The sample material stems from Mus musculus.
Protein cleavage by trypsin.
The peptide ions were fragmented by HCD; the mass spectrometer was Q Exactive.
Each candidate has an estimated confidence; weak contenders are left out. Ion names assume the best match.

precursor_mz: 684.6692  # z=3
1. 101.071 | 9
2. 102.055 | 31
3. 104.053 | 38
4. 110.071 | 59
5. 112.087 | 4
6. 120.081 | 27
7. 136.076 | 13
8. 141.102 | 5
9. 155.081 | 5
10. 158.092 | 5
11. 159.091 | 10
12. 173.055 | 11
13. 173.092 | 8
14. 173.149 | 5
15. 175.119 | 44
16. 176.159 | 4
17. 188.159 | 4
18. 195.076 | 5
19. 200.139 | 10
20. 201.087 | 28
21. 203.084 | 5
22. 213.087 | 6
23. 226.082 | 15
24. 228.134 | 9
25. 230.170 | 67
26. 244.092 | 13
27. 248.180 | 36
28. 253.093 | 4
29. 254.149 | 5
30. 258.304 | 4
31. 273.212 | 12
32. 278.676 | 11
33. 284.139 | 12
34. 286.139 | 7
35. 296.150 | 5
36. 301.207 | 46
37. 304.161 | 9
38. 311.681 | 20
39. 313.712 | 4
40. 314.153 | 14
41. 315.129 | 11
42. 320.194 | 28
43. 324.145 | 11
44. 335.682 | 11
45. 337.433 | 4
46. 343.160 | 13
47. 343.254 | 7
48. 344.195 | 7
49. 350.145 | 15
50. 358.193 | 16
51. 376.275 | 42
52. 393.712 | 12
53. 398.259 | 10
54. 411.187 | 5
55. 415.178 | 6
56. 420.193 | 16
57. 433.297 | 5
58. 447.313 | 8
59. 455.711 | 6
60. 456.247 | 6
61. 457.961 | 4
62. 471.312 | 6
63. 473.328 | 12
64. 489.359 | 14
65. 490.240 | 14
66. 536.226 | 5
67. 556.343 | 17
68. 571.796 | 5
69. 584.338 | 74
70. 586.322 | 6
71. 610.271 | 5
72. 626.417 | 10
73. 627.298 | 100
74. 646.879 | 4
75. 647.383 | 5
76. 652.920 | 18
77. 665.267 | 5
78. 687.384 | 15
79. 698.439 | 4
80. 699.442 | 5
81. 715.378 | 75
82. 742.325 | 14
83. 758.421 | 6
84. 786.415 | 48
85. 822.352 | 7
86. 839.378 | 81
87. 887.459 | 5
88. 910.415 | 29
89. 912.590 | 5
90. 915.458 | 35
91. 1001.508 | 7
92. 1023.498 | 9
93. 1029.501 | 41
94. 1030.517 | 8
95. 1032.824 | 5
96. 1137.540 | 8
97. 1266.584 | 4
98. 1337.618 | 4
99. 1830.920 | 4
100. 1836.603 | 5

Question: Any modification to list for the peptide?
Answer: Yes, the following: a TMT 6/10/11-plex tag on the N-terminus.

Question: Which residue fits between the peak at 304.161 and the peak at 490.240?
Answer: For a gap of 186.079, the match is tryptophan (W), with residue mass 186.079.

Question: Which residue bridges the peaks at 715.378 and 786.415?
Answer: A difference of 71.037 is observed; it matches alanine (A), residue mass 71.037.

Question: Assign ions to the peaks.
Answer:
y(1) 175.119
y(2) 304.161
y(3) 490.240
y(4) 627.298
y(4) 2+ 314.153
y(5) 742.325
y(6) 839.378
y(6) 2+ 420.193
y(7) 910.415
y(7) 2+ 455.711
y(8) 1023.498
y(9) 1137.540
y(10) 1266.584
y(11) 1337.618
b(1) 301.207
b(2) 398.259
b(3) 584.338
b(4) 715.378
b(5) 786.415
b(6) 915.458
b(7) 1029.501
y(1)-NH3 158.092
y(4)-NH3 610.271
y(6)-NH3 822.352
y(6)-H2O 2+ 411.187
a(1) 273.212
a(3) 556.343
a(4) 687.384
a(5) 758.421
a(6) 887.459
a(7) 1001.508
int. AE-CO 173.092
int. NL-CO 200.139
int. AE 201.087
int. MA 203.084
int. PD 213.087
int. EN-H2O 226.082
int. NL 228.134
int. EN 244.092
int. DH 253.093
int. PW 284.139
int. HW-CO 296.150
int. AEN 315.129
int. HW 324.145
int. PDH 350.145
int. PWM 415.178
int. PDHW 536.226
int. PDHWE 665.267
E immonium 102.055
M immonium 104.053
H immonium 110.071
R-NH3 immonium 112.087
W immonium 159.091
tag ion 230.170

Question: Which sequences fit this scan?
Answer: [TMT6plex]-APWMAENLAPDHWER (almost certain, 99%)

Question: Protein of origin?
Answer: Major histocompatibility complex class I-related protein 1 (Mr1, Q8HWB0), residues 65 to 79.

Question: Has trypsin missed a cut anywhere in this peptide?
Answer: No, none.